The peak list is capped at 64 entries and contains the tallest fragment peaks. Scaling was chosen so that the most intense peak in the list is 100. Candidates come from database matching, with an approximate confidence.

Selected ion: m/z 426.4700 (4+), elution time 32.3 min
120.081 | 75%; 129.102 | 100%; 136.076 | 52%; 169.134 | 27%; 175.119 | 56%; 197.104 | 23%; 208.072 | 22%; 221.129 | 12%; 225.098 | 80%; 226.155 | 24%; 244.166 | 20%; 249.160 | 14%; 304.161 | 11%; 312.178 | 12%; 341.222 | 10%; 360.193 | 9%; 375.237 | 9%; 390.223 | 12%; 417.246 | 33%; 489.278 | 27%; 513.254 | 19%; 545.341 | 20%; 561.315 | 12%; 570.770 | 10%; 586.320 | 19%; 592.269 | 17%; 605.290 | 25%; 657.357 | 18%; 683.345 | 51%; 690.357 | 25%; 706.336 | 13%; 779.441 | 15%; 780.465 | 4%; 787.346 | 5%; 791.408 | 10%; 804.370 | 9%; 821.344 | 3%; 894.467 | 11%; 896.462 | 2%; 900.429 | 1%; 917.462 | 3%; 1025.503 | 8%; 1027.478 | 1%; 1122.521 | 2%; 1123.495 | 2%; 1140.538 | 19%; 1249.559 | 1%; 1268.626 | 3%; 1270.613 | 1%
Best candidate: LSHPKDMDSFKLER 99%
Theoretical neutral mass: 1701.8508 Da | Matched intensity: 36% | Bond coverage: 10 of 13 | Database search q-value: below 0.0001 | From protein: Lysine-specific demethylase 5B (Kdm5b, Q80Y84) | Protein positions: 1440-1453
Fragment ions: Imm-F 120.08, y1 175.12, y11 2+ 683.35, y3 417.25, y4 545.34, y9 1140.54, y8 2+ 513.25, y6 779.44, y6 2+ 390.22, y2 304.16, y7 894.47, y9 2+ 570.77, y8 1025.50, y10 1268.63, y9-NH3 1123.50, y9-H2O 1122.52

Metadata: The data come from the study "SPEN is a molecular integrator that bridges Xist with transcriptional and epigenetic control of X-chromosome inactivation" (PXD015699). Derived from Mus musculus. Sample conditions: material: nuclear extract; extract: GFP-trap immunoprecipitate. For digestion, trypsin was used. Acquisition: HCD on Q Exactive HF-X.